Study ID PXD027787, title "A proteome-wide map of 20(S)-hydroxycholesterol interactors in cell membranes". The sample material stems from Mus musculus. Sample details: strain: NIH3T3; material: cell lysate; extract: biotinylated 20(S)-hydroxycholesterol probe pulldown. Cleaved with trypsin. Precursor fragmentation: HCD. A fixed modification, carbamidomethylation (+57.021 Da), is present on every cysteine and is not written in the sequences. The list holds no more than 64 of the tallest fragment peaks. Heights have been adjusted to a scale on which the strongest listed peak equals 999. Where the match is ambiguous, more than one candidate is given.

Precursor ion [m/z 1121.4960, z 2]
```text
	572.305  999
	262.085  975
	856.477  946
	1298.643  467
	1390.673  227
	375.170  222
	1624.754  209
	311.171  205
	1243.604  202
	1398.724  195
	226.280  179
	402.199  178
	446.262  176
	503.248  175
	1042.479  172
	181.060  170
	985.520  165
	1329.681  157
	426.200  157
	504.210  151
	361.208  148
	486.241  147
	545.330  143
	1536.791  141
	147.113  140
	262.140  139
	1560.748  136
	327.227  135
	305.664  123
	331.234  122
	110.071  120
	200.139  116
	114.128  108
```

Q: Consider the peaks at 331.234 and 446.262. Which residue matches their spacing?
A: Gap: 115.028 | Match: aspartate (D) | Residue mass: 115.027

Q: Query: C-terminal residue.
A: Lysine (K).

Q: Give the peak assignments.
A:
y1	147.113
y2-H2O	200.139
b2	262.085
b3-CH4SO	311.171
y3	331.234
b3	375.170
y4	446.262
b4	504.210
y5	545.330
y8	856.477
y9	985.520
y11	1243.604
y12	1390.673
y14-CH4SO	1560.748
y14	1624.754

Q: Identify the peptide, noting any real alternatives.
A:
1. NM[Oxidation]IENSM[Oxidation]FEEEPDVVDLAK - 0.99

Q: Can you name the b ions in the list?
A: b2, b3 and b4.

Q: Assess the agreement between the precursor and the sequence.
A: Theoretical m/z 1121.4981; mass error -1.9 ppm.

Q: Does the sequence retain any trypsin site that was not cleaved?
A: No missed cleavages.